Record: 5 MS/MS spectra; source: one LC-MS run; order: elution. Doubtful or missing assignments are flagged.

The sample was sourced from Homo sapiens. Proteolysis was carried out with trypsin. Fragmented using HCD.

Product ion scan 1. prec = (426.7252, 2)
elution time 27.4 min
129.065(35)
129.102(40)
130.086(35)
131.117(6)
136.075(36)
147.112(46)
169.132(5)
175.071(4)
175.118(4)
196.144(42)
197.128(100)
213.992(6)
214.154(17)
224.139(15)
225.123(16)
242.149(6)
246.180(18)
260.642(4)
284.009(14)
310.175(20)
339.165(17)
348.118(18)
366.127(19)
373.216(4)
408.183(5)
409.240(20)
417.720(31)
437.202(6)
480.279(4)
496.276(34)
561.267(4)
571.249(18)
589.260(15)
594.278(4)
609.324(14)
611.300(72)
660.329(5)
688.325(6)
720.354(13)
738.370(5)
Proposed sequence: QIN(deam)SYVK
Confidence: secure, 99%
Alternatives: nothing close
Calculated mass: 851.4389 Da | Residues whose order the peaks leave open: Q1-I2
Matched peaks: 147.112 -> y1 +K | 246.180 -> y2 +V | 409.240 -> y3 +Y | 496.276 -> y4 +S | 611.300 -> y5 +N(deam) | 242.149 -> b2 +QI | 129.102 -> y1-H2O | 130.086 -> y1-NH3 | 594.278 -> y5-NH3 | 224.139 -> b2-H2O | 225.123 -> b2-NH3 | 339.165 -> b3-H2O | 589.260 -> b5-H2O | 688.325 -> b6-H2O | 214.154 -> a2 | 417.720 -> p-H2O^2 | 348.118 -> N(deam)SY-H2O internal | 366.127 -> N(deam)SY internal | 136.075 -> imm. Y

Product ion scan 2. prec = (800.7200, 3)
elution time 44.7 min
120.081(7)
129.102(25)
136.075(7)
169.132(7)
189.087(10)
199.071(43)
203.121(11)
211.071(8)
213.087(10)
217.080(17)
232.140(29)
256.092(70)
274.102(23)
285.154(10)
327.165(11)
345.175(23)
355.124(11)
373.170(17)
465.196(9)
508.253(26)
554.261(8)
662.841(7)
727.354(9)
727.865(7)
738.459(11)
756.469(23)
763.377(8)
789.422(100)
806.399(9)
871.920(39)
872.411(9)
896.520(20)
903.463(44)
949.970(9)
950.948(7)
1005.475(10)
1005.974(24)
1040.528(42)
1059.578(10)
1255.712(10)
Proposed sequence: DTGVQGVMSAEGNLHNPALFEGR via the M+1 peak
Confidence: probable, 90%
Alternatives: nothing close
Calculated mass: 2398.1336 Da | Residues whose order the peaks leave open: D1-T2, G6-V7, S9-A10, G12-L14, P17-L19, F20-E21, G22-R23
Matched peaks: 232.140 -> y2 +GR | 508.253 -> y4 +FE | 789.422 -> y7 +PAL | 903.463 -> y8 +N | 1040.528 -> y9 +H | 662.841 -> y12^2 +GNL | 727.354 -> y13^2 +E | 806.399 -> y15^2 +SA | 871.920 -> y16^2 +M | 949.970 -> y18^2 +GV | 217.080 -> b2 +DT | 274.102 -> b3 +G | 373.170 -> b4 +V | 1005.475 -> y19-NH3^2 | 199.071 -> b2-H2O | 256.092 -> b3-H2O | 189.087 -> a2 | 345.175 -> a4 | 285.154 -> GVQ internal | 120.081 -> imm. F | 1005.974 -> y19-NH3^2 13C

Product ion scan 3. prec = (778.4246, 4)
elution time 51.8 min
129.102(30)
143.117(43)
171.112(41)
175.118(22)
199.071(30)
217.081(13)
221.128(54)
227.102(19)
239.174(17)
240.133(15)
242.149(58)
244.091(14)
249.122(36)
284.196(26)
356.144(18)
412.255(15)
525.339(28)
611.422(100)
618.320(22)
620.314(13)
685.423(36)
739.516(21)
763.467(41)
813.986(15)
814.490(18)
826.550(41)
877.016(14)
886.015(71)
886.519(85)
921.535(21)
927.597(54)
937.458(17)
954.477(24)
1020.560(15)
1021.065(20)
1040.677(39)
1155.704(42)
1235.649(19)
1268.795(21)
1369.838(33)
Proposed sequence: AVLQLNEEGVDTAGSTGVTLN(deam)LTSKPIILR
Confidence: secure, 99%
Alternatives: nothing close
Calculated mass: 3109.6871 Da | Residues whose order the peaks leave open: A1-V2, N6-G9, V10-T12, G14-S15, G17-V18, P26-L29
Matched peaks: 175.118 -> y1 +R | 611.422 -> y5 | 739.516 -> y6 +K | 826.550 -> y7 +S | 927.597 -> y8 +T | 1040.677 -> y9 +L | 1155.704 -> y10 +N(deam) | 1268.795 -> y11 +L | 1369.838 -> y12 +T | 685.423 -> y12^2 | 763.467 -> y14^2 +GV | 813.986 -> y15^2 +T | 886.015 -> y17^2 +GS | 921.535 -> y18^2 +A | 171.112 -> b2 +AV | 284.196 -> b3 +L | 412.255 -> b4 +Q | 525.339 -> b5 +L | 954.477 -> b9 | 877.016 -> y17-H2O^2 | 1020.560 -> y20-H2O^2 | 1021.065 -> y20-NH3^2 | 937.458 -> b9-NH3 | 143.117 -> a2 | 199.071 -> DT-H2O internal | 217.081 -> DT internal | 242.149 -> LQ internal | 244.091 -> NE internal | 814.490 -> y15^2 13C | 886.519 -> y17^2 13C

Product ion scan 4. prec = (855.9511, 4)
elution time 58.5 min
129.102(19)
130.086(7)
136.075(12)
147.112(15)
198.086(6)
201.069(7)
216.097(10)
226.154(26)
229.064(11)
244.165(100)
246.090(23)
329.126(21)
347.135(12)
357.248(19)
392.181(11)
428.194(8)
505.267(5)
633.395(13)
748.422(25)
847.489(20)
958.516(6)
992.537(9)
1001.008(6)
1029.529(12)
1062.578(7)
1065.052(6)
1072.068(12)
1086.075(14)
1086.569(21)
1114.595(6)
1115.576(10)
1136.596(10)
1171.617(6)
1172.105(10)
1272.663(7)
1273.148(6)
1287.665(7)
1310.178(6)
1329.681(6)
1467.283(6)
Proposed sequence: MNTVIAALSRDTINRWSAGLTSSQVDLYIPK
Confidence: probable, 90%
Alternatives: nothing close
Calculated mass: 3419.7871 Da | Residues whose order the peaks leave open: M1-N2, I5-A18, S23-Q24, L27-Y28
Matched peaks: 147.112 -> y1 +K | 244.165 -> y2 +P | 357.248 -> y3 +I | 633.395 -> y5 +LY | 748.422 -> y6 +D | 847.489 -> y7 +V | 1062.578 -> y9 +SQ | 992.537 -> y27^3 | 246.090 -> b2 +MN | 347.135 -> b3 +T | 1001.008 -> b18^2 | 1029.529 -> b19^2 +G | 1086.075 -> b20^2 +L | 1136.596 -> b21^2 +T | 129.102 -> y1-H2O | 130.086 -> y1-NH3 | 226.154 -> y2-H2O | 958.516 -> y8-NH3 | 229.064 -> b2-NH3 | 329.126 -> b3-H2O | 428.194 -> b4-H2O | 198.086 -> NT-H2O internal | 216.097 -> NT internal | 392.181 -> DLY internal | 505.267 -> DLYI internal | 136.075 -> imm. Y | 1086.569 -> b20^2 13C

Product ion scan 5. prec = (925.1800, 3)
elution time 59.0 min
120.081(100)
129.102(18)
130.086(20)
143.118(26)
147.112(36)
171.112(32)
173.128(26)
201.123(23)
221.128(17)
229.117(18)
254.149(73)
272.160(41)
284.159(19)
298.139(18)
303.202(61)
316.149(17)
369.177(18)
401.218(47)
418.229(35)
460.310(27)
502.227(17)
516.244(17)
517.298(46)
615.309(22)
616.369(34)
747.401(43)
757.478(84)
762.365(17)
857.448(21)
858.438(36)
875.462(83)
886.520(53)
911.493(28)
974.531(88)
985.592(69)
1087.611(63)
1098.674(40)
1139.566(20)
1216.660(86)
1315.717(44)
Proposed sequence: AVTFPLGNAQSSTTVTVLVEPTVSLIK via the M+1 peak
Confidence: favoured, 65%
Alternatives: AVTFPLGN(deam)AQSSTTVTVLVEPTVSLIK - outside chance, 15%; AVTFPLGNAQ(deam)SSTTVTVLVEPTVSLIK - outside chance, 10%
Matched peaks (top candidate): 147.112 -> y1 +K | 460.310 -> y4 +SLI | 757.478 -> y7 +PTV | 886.520 -> y8 +E | 985.592 -> y9 +V | 1098.674 -> y10 +L | 171.112 -> b2 +AV | 272.160 -> b3 +T | 129.102 -> y1-H2O | 130.086 -> y1-NH3 | 254.149 -> b3-H2O | 401.218 -> b4-H2O | 143.118 -> a2 | 173.128 -> VT-CO internal | 201.123 -> VT internal | 229.117 -> VE internal | 120.081 -> imm. F